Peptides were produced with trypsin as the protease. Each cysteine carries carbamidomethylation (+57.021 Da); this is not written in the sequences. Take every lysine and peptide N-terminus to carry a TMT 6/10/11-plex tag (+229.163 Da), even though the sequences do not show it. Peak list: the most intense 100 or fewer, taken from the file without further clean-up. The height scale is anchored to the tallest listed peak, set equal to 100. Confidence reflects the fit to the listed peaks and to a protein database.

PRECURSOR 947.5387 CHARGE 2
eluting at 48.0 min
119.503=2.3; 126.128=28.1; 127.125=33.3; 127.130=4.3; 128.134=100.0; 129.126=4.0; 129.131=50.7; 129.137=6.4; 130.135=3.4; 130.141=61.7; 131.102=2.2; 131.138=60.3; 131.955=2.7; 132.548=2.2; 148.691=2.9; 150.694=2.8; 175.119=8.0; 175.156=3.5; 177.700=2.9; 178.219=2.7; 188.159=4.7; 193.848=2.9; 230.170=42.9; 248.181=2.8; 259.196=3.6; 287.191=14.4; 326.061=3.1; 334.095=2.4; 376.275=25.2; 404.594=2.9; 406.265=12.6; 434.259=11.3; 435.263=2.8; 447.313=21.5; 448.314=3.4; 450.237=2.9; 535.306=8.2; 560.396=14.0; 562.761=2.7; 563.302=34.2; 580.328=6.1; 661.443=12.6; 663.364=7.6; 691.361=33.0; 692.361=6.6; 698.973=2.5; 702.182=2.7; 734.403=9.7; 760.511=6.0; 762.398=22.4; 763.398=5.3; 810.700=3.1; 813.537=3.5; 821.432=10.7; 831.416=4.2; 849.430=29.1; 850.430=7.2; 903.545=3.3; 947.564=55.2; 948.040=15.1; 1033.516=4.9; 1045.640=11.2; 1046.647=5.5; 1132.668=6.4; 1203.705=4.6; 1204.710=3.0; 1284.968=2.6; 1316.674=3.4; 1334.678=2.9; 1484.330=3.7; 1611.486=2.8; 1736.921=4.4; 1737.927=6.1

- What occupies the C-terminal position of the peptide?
  K, that is, lysine.

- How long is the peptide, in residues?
  14 amino acid residues.

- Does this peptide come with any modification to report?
  No, nothing to report.

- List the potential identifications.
  GFEQASPSTVTLAK (prob. 99%)

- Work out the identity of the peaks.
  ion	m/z
reporter	126.13
reporter	127.13
reporter	127.13
reporter	128.13
reporter	129.13
reporter	129.13
reporter	129.14
reporter	130.14
reporter	130.14
reporter	131.14
cleaved tag	230.17
a1	259.20
b1	287.19
y1	376.28
a2	406.27
b2	434.26
b2 M+1	435.26
y2	447.31
y2 M+1	448.31
a3	535.31
y3	560.40
b3	563.30
y4	661.44
a4	663.36
b4	691.36
b4 M+1	692.36
a5	734.40
y5	760.51
b5	762.40
b5 M+1	763.40
a6	821.43
b6-H2O	831.42
b6	849.43
b6 M+1	850.43
b8	1033.52
y8	1045.64
y8 M+1	1046.65
y9	1132.67
y10	1203.71
y10 M+1	1204.71
b11-H2O	1316.67
b11	1334.68

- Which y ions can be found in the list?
  y1, y2, y3, y4, y5, y8, y9 and y10.